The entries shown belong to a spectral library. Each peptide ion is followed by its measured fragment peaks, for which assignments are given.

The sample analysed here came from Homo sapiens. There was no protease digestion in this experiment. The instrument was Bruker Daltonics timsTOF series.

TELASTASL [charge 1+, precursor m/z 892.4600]
231.0930: 17 [b2]
337.1800: 22
344.1780: 27 [b3]
373.1810: 21
382.1690: 20
387.2110: 40 [a4]
401.1820: 19
413.1990: 18
415.2140: 89 [b4]
418.1910: 18
442.2110: 18
454.1820: 20
456.1810: 29
460.2310: 33 [y5-H2O]
466.2210: 28
472.1990: 30
478.2400: 21 [y5]
484.2330: 42 [b5-H2O]
496.2440: 53
514.2410: 20
531.2700: 35 [y6-H2O]
549.2670: 40 [y6]
551.2750: 24
567.2720: 100
569.2850: 45
572.2840: 18
585.2810: 68 [b6-H2O]
603.2960: 29 [b6]
608.2610: 19
611.3150: 27
626.3360: 24
628.3140: 30
638.3100: 69
656.3240: 52 [b7-H2O]
674.3190: 36 [b7]
725.3470: 23
743.3460: 20 [b8-H2O]
761.3570: 26 [b8]
848.4220: 32
874.4430: 30 [precursor-H2O]
ID confidence: very high